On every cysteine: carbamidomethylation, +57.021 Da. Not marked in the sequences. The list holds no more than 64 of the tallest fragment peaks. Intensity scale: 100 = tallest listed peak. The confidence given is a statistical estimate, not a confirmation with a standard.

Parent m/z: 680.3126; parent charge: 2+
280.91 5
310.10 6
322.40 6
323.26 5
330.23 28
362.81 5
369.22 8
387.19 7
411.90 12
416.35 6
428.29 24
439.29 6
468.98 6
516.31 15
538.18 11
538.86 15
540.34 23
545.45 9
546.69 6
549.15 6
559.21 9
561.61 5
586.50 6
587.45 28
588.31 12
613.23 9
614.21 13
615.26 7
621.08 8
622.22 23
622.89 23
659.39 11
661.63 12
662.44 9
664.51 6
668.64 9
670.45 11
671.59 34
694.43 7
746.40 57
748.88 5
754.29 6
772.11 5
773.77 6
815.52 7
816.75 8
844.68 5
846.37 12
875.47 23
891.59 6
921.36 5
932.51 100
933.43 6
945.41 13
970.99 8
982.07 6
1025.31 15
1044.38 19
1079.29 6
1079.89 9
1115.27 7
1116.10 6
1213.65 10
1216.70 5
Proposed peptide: S[+79.9663]LFGESNEVVAK (99%)
Modifications: phosphorylation on S1
Chemical formula: C56H91N14O23P
Theoretical neutral mass: 1358.6119 Da
Matched intensity: 49%
Cleavages seen: 8 of 11
Measured neutral mass: 1358.611 Da
Ion assignments: 416.35 [y4], 545.45 [y5], 659.39 [y6], 746.40 [y7], 875.47 [y8], 932.51 [y9], 540.34 [y10 2+], 428.29 [b3], 614.21 [b5], 1213.65 [b11], 330.23 [b3-H3PO4], 387.19 [b4-H3PO4], 516.31 [b5-H3PO4], 846.37 [b8-H3PO4], 945.41 [b9-H3PO4], 671.59 [precursor-H2O 2+], 615.26 [b5 M+1], 933.43 [y9 M+1]

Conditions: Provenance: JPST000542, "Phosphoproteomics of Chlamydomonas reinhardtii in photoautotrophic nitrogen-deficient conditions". Recorded for this sample: organism: Chlamydomonas reinhardtii; material: cells; genotype: wild type; medium: photoautotrophic, nitrogen-deficient, air with 5% CO2. Digest: trypsin. Instrument: LTQ Orbitrap. Expect fragment mass errors of up to 0.5 m/z.